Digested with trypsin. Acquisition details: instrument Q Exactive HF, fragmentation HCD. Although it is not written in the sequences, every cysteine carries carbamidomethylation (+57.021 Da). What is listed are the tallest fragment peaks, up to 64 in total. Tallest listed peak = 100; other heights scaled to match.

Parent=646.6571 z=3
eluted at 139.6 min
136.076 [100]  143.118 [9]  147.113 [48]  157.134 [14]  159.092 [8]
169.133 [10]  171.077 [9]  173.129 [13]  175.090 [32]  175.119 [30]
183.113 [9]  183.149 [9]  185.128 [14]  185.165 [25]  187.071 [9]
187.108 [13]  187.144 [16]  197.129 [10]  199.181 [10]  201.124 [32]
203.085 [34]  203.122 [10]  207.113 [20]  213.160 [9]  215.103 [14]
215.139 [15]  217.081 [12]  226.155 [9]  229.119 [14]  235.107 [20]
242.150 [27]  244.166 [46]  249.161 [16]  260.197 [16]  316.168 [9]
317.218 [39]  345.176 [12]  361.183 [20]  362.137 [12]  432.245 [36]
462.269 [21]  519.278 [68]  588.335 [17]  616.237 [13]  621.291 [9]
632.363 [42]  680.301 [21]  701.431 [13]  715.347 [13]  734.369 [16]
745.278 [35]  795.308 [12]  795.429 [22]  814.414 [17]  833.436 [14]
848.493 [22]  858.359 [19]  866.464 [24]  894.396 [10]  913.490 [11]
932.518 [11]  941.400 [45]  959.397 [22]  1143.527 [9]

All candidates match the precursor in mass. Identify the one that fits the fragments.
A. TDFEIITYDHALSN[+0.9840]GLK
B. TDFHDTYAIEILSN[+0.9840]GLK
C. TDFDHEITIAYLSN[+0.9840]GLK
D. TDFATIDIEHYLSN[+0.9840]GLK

Candidate C. Counting the matched b and y ions gives 7 for A, 8 for B, 14 for C and 9 for D.

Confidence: secure, 99%
Explained peaks: imm(Y) = 136.076, y1 = 147.113, internal IA-CO = 157.134, internal LS-CO = 173.129, internal LS-H2O = 183.113, internal IA = 185.128, internal IT-CO = 187.144, internal IT-H2O = 197.129, internal LS = 201.124, internal AY-CO = 207.113, internal IT = 215.139, b2 = 217.081, internal AY = 235.107, y2 = 260.197, y3 = 317.218, y4 = 432.245, y5 = 519.278, y11-H2O++ = 588.335, b5 = 616.237, y6 = 632.363, b6 = 745.278, y7 = 795.429, b7 = 858.359, y8 = 866.464, b8-H2O = 941.400, b8 = 959.397, b10 = 1143.527